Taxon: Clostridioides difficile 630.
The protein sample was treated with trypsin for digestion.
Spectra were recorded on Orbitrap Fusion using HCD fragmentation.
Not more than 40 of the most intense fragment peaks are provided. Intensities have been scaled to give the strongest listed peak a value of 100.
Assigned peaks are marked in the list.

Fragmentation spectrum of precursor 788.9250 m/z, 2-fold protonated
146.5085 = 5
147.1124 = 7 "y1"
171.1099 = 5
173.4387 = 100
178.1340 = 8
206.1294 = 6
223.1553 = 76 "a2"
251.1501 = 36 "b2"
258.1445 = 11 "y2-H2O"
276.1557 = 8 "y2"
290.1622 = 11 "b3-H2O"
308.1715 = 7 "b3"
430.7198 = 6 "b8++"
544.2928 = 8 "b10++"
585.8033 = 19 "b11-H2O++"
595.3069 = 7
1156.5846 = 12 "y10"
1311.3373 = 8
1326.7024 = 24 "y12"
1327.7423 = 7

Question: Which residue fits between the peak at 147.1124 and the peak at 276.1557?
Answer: The two peaks differ by 129.0433; this matches glutamate (E), residue mass 129.0426.

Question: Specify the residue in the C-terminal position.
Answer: Residue: lysine (K).

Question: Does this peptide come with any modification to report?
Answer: The answer is no.

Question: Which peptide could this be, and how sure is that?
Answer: HIGITSHNLNTIEK - very strong

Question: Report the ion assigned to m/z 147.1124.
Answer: mz=147.1124; ion=y1; description=the last residue (K), charge 1+